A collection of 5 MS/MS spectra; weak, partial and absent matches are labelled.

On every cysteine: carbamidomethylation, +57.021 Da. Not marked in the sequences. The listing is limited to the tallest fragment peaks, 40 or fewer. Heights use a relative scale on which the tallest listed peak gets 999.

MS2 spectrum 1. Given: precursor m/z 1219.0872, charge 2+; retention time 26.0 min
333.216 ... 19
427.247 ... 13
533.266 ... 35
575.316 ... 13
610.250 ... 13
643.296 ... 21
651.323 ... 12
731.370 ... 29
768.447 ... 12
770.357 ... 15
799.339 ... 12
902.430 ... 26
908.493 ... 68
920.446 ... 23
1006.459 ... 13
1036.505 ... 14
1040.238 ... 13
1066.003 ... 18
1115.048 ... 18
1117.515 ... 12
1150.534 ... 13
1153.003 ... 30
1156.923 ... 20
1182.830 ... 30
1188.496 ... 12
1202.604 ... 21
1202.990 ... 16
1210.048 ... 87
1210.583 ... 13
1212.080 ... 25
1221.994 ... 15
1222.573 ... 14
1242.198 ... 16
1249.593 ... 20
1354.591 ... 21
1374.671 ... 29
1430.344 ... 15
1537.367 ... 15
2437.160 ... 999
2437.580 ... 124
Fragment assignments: 427.247 is b4, 533.266 is y5, 731.370 is y7, 902.430 is y9, 920.446 is b9, 1210.048 is p-H2O²⁺, 1210.583 is p-NH3²⁺
Putative peptide: LALEGGYSEGSPLSSSGNPTN[+0.9840]GSVR
Conf.: low, 55%
Measured neutral mass: 2436.160 Da

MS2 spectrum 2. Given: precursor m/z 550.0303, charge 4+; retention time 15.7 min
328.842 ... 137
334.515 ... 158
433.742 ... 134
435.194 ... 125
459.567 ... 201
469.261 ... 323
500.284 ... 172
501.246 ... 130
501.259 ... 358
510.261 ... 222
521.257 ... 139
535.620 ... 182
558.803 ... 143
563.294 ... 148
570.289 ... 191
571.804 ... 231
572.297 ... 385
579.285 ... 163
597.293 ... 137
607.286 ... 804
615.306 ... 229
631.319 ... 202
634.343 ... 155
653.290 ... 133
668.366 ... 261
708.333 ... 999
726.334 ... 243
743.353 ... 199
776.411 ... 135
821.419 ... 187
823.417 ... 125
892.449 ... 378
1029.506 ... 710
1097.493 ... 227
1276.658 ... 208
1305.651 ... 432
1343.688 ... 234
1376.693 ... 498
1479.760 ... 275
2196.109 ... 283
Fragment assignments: 459.567 is b11³⁺, 510.261 is y4, 563.294 is b14³⁺, 571.804 is b9²⁺, 607.286 is y5, 634.343 is b5-CH4SO, 708.333 is y6, 821.419 is y7, 892.449 is b7, 1029.506 is b8, 1305.651 is b10, 1376.693 is b11
Putative peptide: KRHEM[+15.9949]PPHIYAITD[-18.0106]TAYR
Conf.: very low, 35%
Measured neutral mass: 2196.092 Da

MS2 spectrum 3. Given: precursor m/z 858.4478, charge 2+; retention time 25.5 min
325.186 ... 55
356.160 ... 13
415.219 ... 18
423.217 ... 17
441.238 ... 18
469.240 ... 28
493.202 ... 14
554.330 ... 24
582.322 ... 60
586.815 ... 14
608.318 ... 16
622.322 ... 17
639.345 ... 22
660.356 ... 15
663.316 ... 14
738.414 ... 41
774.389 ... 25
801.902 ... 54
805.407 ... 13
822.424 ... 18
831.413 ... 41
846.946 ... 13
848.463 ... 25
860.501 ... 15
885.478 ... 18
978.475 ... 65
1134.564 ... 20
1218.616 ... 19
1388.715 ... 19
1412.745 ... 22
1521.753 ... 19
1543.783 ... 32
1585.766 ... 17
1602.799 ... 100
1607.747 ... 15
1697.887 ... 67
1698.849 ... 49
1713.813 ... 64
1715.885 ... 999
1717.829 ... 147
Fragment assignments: 469.240 is b5, 554.330 is a6, 582.322 is b6, 622.322 is b7-NH3, 639.345 is b7, 738.414 is b8, 774.389 is y8, 801.902 is y17²⁺, 831.413 is y9, 885.478 is b9, 978.475 is y10, 1134.564 is y12, 1585.766 is y17-NH3, 1602.799 is y17, 1715.885 is p
Putative peptide: IPSGNLGVFGNSGAAQAR
Conf.: high, 90%
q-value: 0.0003 | Protein match: Trinucleotide repeat-containing gene 6C protein (Tnrc6c, Q3UHC0) | Measured neutral mass: 1714.881 Da | Residues the ladder does not order: P2-N5, N11-R18

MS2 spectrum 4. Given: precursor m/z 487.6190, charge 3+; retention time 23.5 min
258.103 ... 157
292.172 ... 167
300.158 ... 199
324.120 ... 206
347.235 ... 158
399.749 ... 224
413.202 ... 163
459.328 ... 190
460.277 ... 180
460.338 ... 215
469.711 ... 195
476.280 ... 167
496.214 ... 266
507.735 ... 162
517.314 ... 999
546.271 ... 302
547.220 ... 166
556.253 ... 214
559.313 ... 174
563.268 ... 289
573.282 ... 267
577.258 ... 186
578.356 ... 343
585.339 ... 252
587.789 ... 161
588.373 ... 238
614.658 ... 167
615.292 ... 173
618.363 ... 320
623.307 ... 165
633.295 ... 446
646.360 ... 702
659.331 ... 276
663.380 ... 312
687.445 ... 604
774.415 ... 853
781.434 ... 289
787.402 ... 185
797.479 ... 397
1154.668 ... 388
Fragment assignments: 300.158 is internal-VEA, 459.328 is y4, 517.314 is b5-H2O, 588.373 is y5, 618.363 is y11²⁺, 646.360 is b6, 687.445 is y6, 774.415 is b7, 797.479 is y7-H2O
Putative peptide: QPVPLE[-18.0106]QVEALKK
Conf.: very low, 30%
Measured neutral mass: 1459.835 Da

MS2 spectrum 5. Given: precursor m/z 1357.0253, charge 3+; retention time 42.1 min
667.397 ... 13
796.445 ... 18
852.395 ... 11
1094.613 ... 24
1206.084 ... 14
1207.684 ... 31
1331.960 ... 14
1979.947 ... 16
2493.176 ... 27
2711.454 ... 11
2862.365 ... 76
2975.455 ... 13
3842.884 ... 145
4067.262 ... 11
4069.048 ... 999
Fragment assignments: 667.397 is b6, 796.445 is b7, 852.395 is y6, 1094.613 is b10, 1207.684 is b11, 2862.365 is y25, 2975.455 is y26, 3842.884 is y34, 4069.048 is p
Putative peptide: IIPTLEEGLQLPSPTATSQLPLESDAVE[+14.0157]CLNYQHYK
Conf.: very low, 15%
Runners-up: IIPTLEEGLQLPSPTATSQLPLE[+14.0157]SDAVECLNYQHYK, very low, 15%; IIPTLEEGLQLPSPTATSQLPLESD[+14.0157]AVECLNYQHYK, very low, 10%
These differ only in where the modification sits.
Measured neutral mass: 4068.054 Da

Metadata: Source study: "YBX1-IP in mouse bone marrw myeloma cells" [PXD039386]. In terms of species, the sample is from Mus musculus. Recorded for this sample: material: bone marrow myeloma cells; treatment: immunoprecipitation with anti-YBX1 antibody; extract: YBX1 immunoprecipitate, in-gel trypsin digest. Enzyme: trypsin. The measurements used Q Exactive HF as the mass spectrometer and CID for fragmentation.